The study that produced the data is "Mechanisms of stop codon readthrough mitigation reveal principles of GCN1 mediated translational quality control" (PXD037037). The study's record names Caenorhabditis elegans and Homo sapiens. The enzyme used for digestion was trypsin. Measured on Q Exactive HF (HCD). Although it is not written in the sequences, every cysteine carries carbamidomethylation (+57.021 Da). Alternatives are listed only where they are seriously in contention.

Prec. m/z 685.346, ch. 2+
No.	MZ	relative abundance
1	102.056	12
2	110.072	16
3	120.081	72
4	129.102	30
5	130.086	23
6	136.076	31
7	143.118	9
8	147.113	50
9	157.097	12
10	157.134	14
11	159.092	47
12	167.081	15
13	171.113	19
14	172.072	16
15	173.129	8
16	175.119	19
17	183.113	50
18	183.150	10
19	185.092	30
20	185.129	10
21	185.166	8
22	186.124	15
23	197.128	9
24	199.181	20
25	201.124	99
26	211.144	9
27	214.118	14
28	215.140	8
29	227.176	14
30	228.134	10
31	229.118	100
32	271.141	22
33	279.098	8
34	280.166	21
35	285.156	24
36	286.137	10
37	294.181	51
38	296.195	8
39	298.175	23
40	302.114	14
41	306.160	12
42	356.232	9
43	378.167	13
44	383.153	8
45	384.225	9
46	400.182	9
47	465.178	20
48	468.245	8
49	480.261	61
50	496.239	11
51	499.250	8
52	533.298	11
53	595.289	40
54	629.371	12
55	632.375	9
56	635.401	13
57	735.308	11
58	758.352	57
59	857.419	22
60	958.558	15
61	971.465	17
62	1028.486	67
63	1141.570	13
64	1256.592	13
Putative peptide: LDIGNVYDWFK
Est. probability: 99%
Modifications: none
Molecular formula: C66H92N14O18
Calculated monoisotopic mass: 1368.6714 Da
Share of listed intensity explained: 69%
Bond coverage: 10 of 10
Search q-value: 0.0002
From protein: Uncharacterized protein F54D1.6 (F54D1.6, Q20762)
Protein positions: 457-467
Protein's organism: Caenorhabditis elegans
Order not shown by the fragments: none
Fragment ions: 147.11: y1; 294.18: y2; 480.26: y3; 595.29: y4; 758.35: y5; 857.42: y6; 971.47: y7; 1028.49: y8; 1141.57: y9; 1256.59: y10; 229.12: b2; 129.10: y1-H2O; 130.09: y1-NH3; 496.24: b5-NH3; 201.12: a2; 143.12: int. IG-CO; 171.11: int. IG; 172.07: int. GN; 186.12: int. NV-CO; 214.12: int. NV; 271.14: int. GNV; 279.10: int. YD; 285.16: int. IGN; 286.14: int. DIG; 302.11: int. DW; 378.17: int. VYD; 384.23: int. IGNV; 400.18: int. DIGN; 465.18: int. YDW; 120.08: imm. F; 136.08: imm. Y; 159.09: imm. W